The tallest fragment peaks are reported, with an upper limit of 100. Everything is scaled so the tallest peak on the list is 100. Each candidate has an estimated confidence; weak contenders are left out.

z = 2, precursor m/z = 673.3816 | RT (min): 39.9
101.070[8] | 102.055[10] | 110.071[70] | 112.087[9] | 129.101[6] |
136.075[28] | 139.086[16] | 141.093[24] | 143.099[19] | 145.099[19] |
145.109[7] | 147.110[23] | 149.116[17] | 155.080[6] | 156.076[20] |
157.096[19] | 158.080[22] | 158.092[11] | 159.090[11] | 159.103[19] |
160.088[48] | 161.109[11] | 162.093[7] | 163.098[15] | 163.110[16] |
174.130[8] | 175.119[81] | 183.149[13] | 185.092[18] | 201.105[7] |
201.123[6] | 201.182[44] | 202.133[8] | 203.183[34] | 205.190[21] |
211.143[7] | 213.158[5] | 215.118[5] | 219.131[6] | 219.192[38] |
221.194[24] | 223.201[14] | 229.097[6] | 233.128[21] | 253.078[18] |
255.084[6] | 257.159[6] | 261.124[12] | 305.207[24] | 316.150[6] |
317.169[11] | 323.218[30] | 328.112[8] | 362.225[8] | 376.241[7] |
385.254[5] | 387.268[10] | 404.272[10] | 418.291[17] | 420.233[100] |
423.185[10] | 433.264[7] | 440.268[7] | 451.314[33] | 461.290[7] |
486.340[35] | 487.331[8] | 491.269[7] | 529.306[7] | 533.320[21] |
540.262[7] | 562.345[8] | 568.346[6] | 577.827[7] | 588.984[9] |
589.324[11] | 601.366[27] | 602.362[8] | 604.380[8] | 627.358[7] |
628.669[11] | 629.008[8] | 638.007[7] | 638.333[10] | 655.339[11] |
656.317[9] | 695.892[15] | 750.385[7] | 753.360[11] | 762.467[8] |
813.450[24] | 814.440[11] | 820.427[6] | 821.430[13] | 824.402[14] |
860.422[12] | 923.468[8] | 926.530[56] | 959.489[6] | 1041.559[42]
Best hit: (itraq8)-N(deam)IPDDVLVR
ID confidence: very strong, 99%
Mods: an iTRAQ 8-plex tag on the N-terminus and deamidation on N1; Elemental formula: C52[13C]7H100N15[15N]O19; Calculated monoisotopic mass: 1344.7556 Da; Share of listed intensity explained: 25%; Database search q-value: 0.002; Order taken from the database: P3-D4, L7-V8
Matched peaks:
| m/z | ion |
|---|---|
| 112.087 | imm. R-NH3 |
| 158.092 | y1-NH3 |
| 175.119 | y1 |
| 257.159 | y2-NH3 |
| 328.112 | int(PDD) |
| 387.268 | y3 |
| 420.233 | b1 |
| 486.340 | y4 |
| 533.320 | b2 |
| 540.262 | int(PDDVL) |
| 601.366 | y5 |
| 813.450 | y7 |
| 860.422 | b5 |
| 926.530 | y8 |
| 959.489 | b6 |

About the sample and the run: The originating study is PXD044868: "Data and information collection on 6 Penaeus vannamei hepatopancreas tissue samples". The sample was taken from Penaeus vannamei. Enzyme used for proteolysis: trypsin. The instrument in this experiment was Q Exactive HF.